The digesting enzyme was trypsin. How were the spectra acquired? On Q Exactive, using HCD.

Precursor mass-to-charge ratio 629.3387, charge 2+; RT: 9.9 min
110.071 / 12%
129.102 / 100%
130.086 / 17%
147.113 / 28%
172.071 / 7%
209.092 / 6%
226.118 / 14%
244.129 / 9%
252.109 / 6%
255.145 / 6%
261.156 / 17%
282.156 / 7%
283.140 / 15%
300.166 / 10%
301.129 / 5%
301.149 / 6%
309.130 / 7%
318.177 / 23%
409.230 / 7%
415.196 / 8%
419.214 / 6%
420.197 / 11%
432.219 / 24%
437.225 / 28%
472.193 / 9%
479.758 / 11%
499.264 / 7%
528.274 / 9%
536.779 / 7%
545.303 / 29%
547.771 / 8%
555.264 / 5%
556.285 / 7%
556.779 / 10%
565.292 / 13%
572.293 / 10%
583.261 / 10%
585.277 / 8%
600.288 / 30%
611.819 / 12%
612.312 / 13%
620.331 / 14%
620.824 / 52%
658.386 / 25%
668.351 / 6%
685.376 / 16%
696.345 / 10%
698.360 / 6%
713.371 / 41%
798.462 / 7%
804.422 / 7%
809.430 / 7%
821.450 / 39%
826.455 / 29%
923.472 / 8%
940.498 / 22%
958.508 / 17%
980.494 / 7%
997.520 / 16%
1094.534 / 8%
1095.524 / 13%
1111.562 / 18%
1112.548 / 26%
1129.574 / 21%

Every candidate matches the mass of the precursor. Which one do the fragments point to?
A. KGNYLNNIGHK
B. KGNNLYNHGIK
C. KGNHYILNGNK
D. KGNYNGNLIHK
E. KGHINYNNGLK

C
Ion types: b and y; matched: 9 for A, 9 for B, 22 for C, 9 for D and 8 for E.

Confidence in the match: near certain, 99%
Annotation: 129.102 = y1-H2O | 620.824 = precursor-NH3^2+ | 713.371 = b6 | 821.450 = y7 | 600.288 = b5 | 826.455 = b7 | 545.303 = y5 | 437.225 = b4 | 147.113 = y1 | 1112.548 = y10-NH3 | 658.386 = y6 | 432.219 = y4 | 318.177 = y3 | 940.498 = b8 | 1129.574 = y10 | 1111.562 = b10 | 130.086 = y1-NH3 | 958.508 = y8 | 261.156 = y2 | 685.376 = a6 | 997.520 = b9 | 283.140 = b3-NH3 | 620.331 = precursor-H2O^2+ | 565.292 = y10^2+ | 110.071 = imm. H | 420.197 = b4-NH3 | 479.758 = y8^2+ | 556.779 = y10-NH3^2+ | 583.261 = b5-NH3 | 572.293 = a5 | 696.345 = b6-NH3 | 300.166 = b3 | 244.129 = y2-NH3 | 528.274 = y5-NH3 | 472.193 = internal GNHY | 1094.534 = b10-NH3 | 415.196 = y4-NH3 | 547.771 = b10-NH3^2+ | 923.472 = b8-NH3 | 798.462 = a7 | 409.230 = a4 | 499.264 = b9^2+ | 809.430 = b7-NH3 | 980.494 = b9-NH3 | 172.071 = internal GN | 309.130 = internal GNH | 536.779 = y9^2+ | 282.156 = b3-H2O | 804.422 = y7-NH3 | 556.285 = b10^2+ | 252.109 = internal NH | 301.149 = y3-NH3 | 419.214 = b4-H2O | 301.129 = internal HY